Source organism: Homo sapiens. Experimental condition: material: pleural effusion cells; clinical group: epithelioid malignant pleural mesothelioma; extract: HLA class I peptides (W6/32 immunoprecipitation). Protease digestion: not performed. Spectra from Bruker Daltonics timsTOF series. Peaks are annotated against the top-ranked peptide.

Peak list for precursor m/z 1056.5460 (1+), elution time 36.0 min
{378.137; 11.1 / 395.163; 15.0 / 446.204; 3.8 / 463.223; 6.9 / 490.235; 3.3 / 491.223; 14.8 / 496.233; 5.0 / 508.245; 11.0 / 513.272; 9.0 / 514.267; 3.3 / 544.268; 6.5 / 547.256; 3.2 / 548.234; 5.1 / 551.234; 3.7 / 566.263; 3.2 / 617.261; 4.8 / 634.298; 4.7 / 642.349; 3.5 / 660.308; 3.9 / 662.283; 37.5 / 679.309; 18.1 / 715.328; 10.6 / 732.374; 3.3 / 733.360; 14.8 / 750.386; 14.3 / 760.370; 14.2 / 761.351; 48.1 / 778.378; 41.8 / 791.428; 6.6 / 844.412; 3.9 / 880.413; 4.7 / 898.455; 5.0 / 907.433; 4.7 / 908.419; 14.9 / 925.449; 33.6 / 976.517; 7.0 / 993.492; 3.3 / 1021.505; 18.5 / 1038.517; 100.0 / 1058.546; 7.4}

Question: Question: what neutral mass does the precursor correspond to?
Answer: A neutral mass of 1055.539 Da follows from (m/z − 1.00728) × 1.

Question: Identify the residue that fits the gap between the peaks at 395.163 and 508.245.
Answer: Measured gap 113.082 versus residue mass 113.084: a match to leucine or isoleucine (L/I).

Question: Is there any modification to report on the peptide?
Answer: No modifications to list.

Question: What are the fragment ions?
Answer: {"y7": 791.428, "b3 +QHE": 395.163, "b4 +L": 508.245, "b6 +GN": 679.309, "b7 +V": 778.378, "b8 +F": 925.449, "b4-18": 490.235, "b4-17": 491.223, "b5-18": 547.256, "b5-17": 548.234, "b6-17": 662.283, "b7-18": 760.370, "b7-17": 761.351, "b8-18": 907.433, "b8-17": 908.419, "a7": 750.386, "p-18": 1038.517}

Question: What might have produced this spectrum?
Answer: QHELGNVFL (very strong)